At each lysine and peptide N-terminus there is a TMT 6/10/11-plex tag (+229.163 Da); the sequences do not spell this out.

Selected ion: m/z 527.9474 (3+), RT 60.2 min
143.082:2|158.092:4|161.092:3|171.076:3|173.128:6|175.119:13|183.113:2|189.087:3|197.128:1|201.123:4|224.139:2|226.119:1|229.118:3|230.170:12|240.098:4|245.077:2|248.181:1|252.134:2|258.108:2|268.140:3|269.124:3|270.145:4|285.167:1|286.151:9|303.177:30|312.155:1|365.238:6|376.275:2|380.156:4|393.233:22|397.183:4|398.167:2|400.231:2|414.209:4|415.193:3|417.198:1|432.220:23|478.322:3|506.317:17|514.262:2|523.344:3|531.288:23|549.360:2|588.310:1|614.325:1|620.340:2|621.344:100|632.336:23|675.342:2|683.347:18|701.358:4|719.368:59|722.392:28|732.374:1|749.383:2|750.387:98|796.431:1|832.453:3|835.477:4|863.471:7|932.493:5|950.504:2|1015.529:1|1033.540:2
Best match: YLDEISTVEQR
Assignment confidence: near certain
Theoretical neutral mass: 1580.8249 Da; Backbone bonds with an ion: 10 of 10; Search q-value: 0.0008; From protein: Short stop, isoform H (shot, A1Z9J3); Neutral mass: 1580.820 Da
Identified fragments: 158.092 is y(1)-17 | 161.092 is internal ST-28 | 171.076 is internal ST-18 | 173.128 is internal IS-28 | 175.119 is y(1) | 183.113 is internal IS-18 | 189.087 is internal ST | 201.123 is internal IS | 229.118 is internal LD | 230.170 is tag ion | 240.098 is internal EQ-18 | 245.077 is internal DE | 258.108 is internal EQ | 285.167 is y(2)-18 | 286.151 is y(2)-17 | 303.177 is y(2) | 365.238 is a(1) | 393.233 is b(1) | 414.209 is y(3)-18 | 415.193 is y(3)-17 | 417.198 is internal STVE | 432.220 is y(3) | 478.322 is a(2) | 506.317 is b(2) | 514.262 is y(4)-17 | 531.288 is y(4) | 614.325 is y(5)-18 | 621.344 is b(3) | 632.336 is y(5) | 701.358 is y(6)-18 | 719.368 is y(6) | 722.392 is a(4) | 732.374 is b(4)-18 | 750.387 is b(4) | 832.453 is y(7) | 835.477 is a(5) | 863.471 is b(5) | 932.493 is b(6)-18 | 950.504 is b(6) | 1033.540 is b(7)-18

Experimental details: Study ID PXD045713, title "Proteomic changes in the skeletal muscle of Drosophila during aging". Species of origin: Drosophila melanogaster. Proteolysis was carried out with trypsin. The instrument was Orbitrap Fusion, and the fragmentation method was HCD.